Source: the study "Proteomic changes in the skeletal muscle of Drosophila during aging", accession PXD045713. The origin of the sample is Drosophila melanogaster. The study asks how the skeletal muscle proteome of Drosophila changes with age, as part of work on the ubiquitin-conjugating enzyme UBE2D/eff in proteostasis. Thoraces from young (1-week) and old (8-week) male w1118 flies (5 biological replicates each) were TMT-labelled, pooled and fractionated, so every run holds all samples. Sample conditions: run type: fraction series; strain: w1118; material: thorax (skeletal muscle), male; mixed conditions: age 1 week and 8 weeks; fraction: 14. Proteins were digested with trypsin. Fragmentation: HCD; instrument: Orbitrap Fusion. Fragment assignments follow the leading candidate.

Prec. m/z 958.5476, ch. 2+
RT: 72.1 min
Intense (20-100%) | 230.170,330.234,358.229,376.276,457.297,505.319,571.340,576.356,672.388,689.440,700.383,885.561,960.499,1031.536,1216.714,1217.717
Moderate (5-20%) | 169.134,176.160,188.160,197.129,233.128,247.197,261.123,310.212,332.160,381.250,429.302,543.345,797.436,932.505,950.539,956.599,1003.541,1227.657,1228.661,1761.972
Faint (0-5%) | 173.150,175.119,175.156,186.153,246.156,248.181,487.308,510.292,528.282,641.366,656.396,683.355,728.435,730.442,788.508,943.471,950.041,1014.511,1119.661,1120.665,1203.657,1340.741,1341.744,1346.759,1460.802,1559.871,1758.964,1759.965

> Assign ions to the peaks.
169.134 -> int(PV-CO) | 197.129 -> int(PV) | 230.170 -> cleaved tag | 233.128 -> int(PY-CO) | 261.123 -> int(PY) | 310.212 -> int(PVL) | 330.234 -> a(1) | 332.160 -> int(PYA) | 358.229 -> b(1) | 376.276 -> y(1) | 381.250 -> int(APVL) | 429.302 -> a(2) | 457.297 -> b(2) | 487.308 -> y(2)-H2O | 505.319 -> y(2) | 510.292 -> int(PVLAE) | 528.282 -> int(PYAPV) | 543.345 -> a(3) | 571.340 -> b(3) | 576.356 -> y(3) | 641.366 -> int(PYAPVL) | 672.388 -> a(4) | 683.355 -> b(4)-NH3 | 689.440 -> y(4) | 700.383 -> b(4) | 788.508 -> y(5) | 797.436 -> b(5) | 885.561 -> y(6) | 932.505 -> a(6) | 943.471 -> b(6)-NH3 | 950.041 -> prec-NH3^2 | 956.599 -> y(7) | 960.499 -> b(6) | 1003.541 -> a(7) | 1014.511 -> b(7)-NH3 | 1031.536 -> b(7) | 1119.661 -> y(8) | 1120.665 -> y(8) 13C | 1216.714 -> y(9) | 1217.717 -> y(9) 13C | 1227.657 -> b(9) | 1228.661 -> b(9) 13C | 1340.741 -> b(10) | 1341.744 -> b(10) 13C

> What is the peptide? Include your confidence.
[TMT6plex]-QVNEPYAPVLAEK[TMT6plex] [high]